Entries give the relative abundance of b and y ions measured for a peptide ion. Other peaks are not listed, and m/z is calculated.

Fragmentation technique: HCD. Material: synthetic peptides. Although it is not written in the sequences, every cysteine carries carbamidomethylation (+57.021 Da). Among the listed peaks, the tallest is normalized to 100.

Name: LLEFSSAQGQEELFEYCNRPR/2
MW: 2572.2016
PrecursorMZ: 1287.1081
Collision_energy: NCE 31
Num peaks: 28
175.119 32 y1
227.175 47 b2
272.172 100 y2
356.218 51 b3
428.273 16 y3
503.286 12 b4
542.316 10 y4
692.327 10 y10^2+
702.346 10 y5
748.388 14 b7
849.389 38 y13^2+
865.410 78 y6
876.446 13 b8
913.418 14 y14^2+
933.468 13 b9
948.937 27 y15^2+
992.453 22 y16^2+
994.452 12 y7
1035.969 23 y17^2+
1061.526 10 b10
1109.503 96 y18^2+
1141.521 10 y8
1174.024 26 y19^2+
1230.566 14 y20^2+
1254.605 36 y9
1319.611 7 b12
1383.647 21 y10
1697.770 8 y13

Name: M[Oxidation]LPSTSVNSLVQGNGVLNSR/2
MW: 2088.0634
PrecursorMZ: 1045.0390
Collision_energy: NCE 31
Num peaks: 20
175.119 18 y1
261.127 27 b2
262.151 17 y2
358.180 12 b3
376.194 22 y3
489.278 19 y4
645.368 19 y6
759.411 16 y7
816.432 63 y8
914.979 79 y18^2+
944.491 82 y9
1043.559 68 y10
1156.643 22 y11
1243.675 54 y12
1357.718 100 y13
1456.787 23 y14
1543.819 37 y15
1644.866 16 y16
1713.884 10 b17
1828.951 53 y18

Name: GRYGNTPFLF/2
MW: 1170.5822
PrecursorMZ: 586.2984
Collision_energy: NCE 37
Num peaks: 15
166.086 46 y1
214.130 6 b2
274.632 1 b5^2+
279.170 26 y2
325.156 5 b6^2+
373.683 14 b7^2+
377.193 1 b3
434.215 3 b4
447.217 3 b8^2+
523.292 2 y4
548.258 19 b5
649.305 67 b6
746.358 4 b7
893.426 100 b8
1006.510 11 b9

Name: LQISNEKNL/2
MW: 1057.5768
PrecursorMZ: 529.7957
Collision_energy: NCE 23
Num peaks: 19
132.102 4 y1
242.150 85 b2
246.145 6 y2
355.234 14 b3
374.240 3 y3
407.227 1 b7^2+
409.224 2 y7^2+
442.266 2 b4
464.248 17 b8^2+
473.254 12 y8^2+
503.282 3 y4
556.309 1 b5
617.325 6 y5
685.352 4 b6
704.357 47 y6
813.446 9 b7
817.441 100 y7
927.489 5 b8
945.500 7 y8

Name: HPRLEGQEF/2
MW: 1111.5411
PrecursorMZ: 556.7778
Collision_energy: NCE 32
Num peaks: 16
166.086 26 y1
235.119 9 b2
295.129 4 y2
317.177 4 b5^2+
345.688 2 b6^2+
391.220 1 b3
409.717 30 b7^2+
474.238 48 b8^2+
488.248 4 y8^2+
504.304 2 b4
633.347 10 b5
690.368 10 b6
818.427 33 b7
878.437 7 y7
947.469 20 b8
975.489 100 y8

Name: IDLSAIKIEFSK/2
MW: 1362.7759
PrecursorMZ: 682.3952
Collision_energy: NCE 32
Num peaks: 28
147.113 27 y1
229.118 100 b2
234.145 41 y2
342.202 22 b3
371.229 5 b7^2+
376.221 3 y6^2+
381.213 33 y3
429.234 10 b4
432.763 5 y7^2+
468.282 14 y8^2+
500.271 33 b5
510.256 30 y4
511.798 56 y9^2+
568.340 92 y10^2+
613.356 9 b6
623.340 46 y5
625.853 67 y11^2+
741.451 8 b7
751.435 76 y6
854.535 8 b8
864.519 57 y7
935.556 50 y8
983.577 10 b9
1022.588 79 y9
1130.646 4 b10
1135.672 28 y10
1217.678 2 b11
1250.699 19 y11

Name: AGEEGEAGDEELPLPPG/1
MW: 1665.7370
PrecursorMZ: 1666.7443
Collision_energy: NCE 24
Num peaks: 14
270.145 9 y3
480.282 6 y5
593.366 7 y6
644.252 2 b7
816.301 3 b9
945.343 3 b10
1023.499 3 y10
1074.386 11 b11
1094.536 2 y11
1187.470 64 b12
1280.600 2 y13
1284.523 6 b13
1397.607 100 b14
1494.659 4 b15

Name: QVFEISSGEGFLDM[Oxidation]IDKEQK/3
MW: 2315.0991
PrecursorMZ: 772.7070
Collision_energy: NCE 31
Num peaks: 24
147.113 38 y1
228.134 48 b2
275.171 18 y2
404.214 11 y3
454.231 8 y7^2+
504.245 9 b4
532.309 29 y4
568.287 7 y9^2+
647.336 35 y5
670.332 23 y11^2+
760.420 15 y6
763.364 30 y13^2+
806.880 33 y14^2+
848.415 9 b8
850.396 100 y15^2+
906.938 35 y16^2+
907.455 43 y7
971.459 28 y17^2+
1022.482 30 y8
1044.993 46 y18^2+
1085.504 7 b19^2+
1135.566 17 y9
1339.656 22 y11
1525.720 9 y13

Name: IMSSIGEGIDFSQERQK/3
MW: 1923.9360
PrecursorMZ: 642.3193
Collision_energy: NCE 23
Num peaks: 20
147.113 1 y1
245.132 13 b2
332.164 2 b3
419.196 1 b4
431.272 1 y3
461.741 1 y7^2+
532.280 1 b5
589.301 1 b6
604.307 2 y10^2+
668.828 2 y11^2+
697.339 23 y12^2+
753.881 7 y13^2+
775.406 1 y6
797.397 10 y14^2+
840.913 100 y15^2+
906.433 17 y16^2+
922.474 1 y7
1037.501 1 y8
1150.585 1 y9
1207.607 1 y10

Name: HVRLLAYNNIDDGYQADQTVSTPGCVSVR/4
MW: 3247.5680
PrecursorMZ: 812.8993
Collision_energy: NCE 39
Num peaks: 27
175.119 78 y1
237.135 7 b2
274.187 6 y2
345.724 7 b6^2+
361.219 11 y3
387.700 20 y7^2+
427.256 11 b7^2+
460.288 11 y4
484.277 29 b8^2+
541.299 37 b9^2+
597.841 8 b10^2+
620.318 12 y5
655.354 8 b11^2+
677.340 31 y6
690.441 13 b6
712.868 8 b12^2+
741.378 10 b13^2+
774.393 100 y7
853.504 18 b7
875.440 16 y8
962.472 55 y9
963.459 30 b26^3+
967.547 26 b8
1061.541 16 y10
1081.590 26 b9
1162.589 9 y11
1309.701 11 b11

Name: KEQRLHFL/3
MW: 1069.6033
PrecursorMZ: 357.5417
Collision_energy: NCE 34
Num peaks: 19
132.102 68 y1
258.145 7 b2
265.160 1 y4^2+
271.656 5 b4^2+
279.170 63 y2
328.198 5 b5^2+
343.211 1 y5^2+
386.203 4 b3
396.727 100 b6^2+
407.240 11 y6^2+
416.229 6 y3
470.262 5 b7^2+
471.761 18 y7^2+
529.313 1 y4
542.305 5 b4
655.389 4 b5
685.414 2 y5
792.448 5 b6
813.473 1 y6

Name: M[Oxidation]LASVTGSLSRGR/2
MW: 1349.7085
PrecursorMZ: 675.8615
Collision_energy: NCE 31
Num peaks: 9
175.119 48 y1
261.127 100 b2
332.164 84 b3
510.283 41 y10^2+
545.802 71 y11^2+
602.344 51 y12^2+
732.411 47 y7
833.459 53 y8
1090.596 50 y11

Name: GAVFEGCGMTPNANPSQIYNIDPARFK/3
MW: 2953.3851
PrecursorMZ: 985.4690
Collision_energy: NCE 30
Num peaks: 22
129.066 2 b2
228.134 37 b3
375.203 3 b4
504.245 3 b5
521.319 3 y4
618.372 100 y5
733.399 20 y6
774.912 17 y13^2+
831.934 7 y14^2+
846.483 8 y7
960.526 17 y8
973.000 57 y17^2+
1023.524 20 y18^2+
1117.555 14 y20^2+
1123.589 22 y9
1197.570 7 y21^2+
1226.081 13 y22^2+
1236.674 8 y10
1290.602 3 y23^2+
1364.136 3 y24^2+
1451.764 2 y12
1548.817 23 y13

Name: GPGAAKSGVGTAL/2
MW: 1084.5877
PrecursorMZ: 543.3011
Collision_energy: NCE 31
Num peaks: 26
132.102 46 y1
155.081 31 b2
203.139 100 y2
212.103 35 b3
283.140 39 b4
304.187 10 y3
354.177 28 b5
361.208 8 y4
363.201 4 b9^2+
391.711 3 b10^2+
442.235 19 b11^2+
477.754 16 b12^2+
482.272 12 b6
514.790 15 y12^2+
517.298 5 y6
569.304 6 b7
604.330 5 y7
626.326 7 b8
725.394 32 b9
732.425 18 y8
782.416 28 b10
803.462 35 y9
874.499 8 y10
883.463 52 b11
931.521 31 y11
954.500 20 b12